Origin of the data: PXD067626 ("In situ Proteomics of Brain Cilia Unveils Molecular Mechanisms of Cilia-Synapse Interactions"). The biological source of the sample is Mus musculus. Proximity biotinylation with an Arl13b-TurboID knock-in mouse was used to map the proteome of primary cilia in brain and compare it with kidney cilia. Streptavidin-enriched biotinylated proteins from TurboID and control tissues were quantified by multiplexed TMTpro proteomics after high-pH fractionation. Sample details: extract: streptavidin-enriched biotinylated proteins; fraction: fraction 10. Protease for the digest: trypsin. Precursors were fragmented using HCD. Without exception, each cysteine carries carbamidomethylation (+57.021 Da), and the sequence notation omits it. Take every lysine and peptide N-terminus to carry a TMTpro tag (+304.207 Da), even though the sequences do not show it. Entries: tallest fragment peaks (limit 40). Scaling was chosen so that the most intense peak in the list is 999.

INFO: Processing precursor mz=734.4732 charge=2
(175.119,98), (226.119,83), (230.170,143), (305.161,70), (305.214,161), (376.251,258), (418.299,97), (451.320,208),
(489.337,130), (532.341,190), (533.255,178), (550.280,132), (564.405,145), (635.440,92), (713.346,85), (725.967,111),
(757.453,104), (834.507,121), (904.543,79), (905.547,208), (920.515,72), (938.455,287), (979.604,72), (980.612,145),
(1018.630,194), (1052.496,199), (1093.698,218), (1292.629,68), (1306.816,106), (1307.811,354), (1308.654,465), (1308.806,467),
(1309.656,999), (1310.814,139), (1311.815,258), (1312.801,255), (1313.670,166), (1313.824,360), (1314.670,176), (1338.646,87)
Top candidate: ALGSSLALK (prob. 0.99)
Modified residues: only the fixed ones
Ions assigned:
376.251 → b1+
451.320 → y1+
305.214 → intact tag
564.405 → y2+
489.337 → b2+
635.440 → y3+
904.543 → b7+
979.604 → y7+